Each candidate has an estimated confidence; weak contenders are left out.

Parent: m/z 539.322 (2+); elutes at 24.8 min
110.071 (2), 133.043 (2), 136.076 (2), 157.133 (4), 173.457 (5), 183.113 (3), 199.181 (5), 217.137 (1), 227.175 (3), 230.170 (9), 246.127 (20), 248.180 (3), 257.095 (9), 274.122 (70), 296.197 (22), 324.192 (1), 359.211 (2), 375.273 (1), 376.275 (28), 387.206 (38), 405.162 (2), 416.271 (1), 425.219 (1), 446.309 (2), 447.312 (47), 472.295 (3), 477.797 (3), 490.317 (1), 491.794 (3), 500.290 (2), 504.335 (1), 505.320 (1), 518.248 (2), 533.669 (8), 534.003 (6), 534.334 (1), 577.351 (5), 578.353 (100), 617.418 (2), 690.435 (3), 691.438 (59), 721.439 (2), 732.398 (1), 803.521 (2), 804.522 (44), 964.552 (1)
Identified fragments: 578.35 is y3, 274.12 is b2, 691.44 is y4, 447.31 is y2, 804.52 is y5, 387.21 is b3, 376.28 is y1, 246.13 is a2, 230.17 is tag ion, 199.18 is int. LI-28, 227.18 is int. LI, 472.30 is a4, 133.04 is Imm-C(cam), 359.21 is a3, 500.29 is b4, 518.25 is int. C[+57.0215]LIM, 964.55 is y6
Match: LC[+57.0215]LIMAK[+229.1629]
Match probability: 99%
Next best: none close
Modifications: carbamidomethylation on C2 and a TMT 6/10/11-plex tag on K7
Chemical formula: C45[13C]4H89N10[15N]O11S2
Order not shown by the fragments: none

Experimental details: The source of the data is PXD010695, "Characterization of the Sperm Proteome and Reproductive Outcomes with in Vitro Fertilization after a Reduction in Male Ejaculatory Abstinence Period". The sample originates from Homo sapiens. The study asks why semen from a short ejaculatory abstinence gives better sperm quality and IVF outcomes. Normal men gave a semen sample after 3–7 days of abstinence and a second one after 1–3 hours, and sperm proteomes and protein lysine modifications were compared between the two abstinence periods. Experimental condition: material: sperm from semen; clinical group: normal. Protein cleavage by trypsin. Instrument: Orbitrap Fusion; fragmentation: HCD.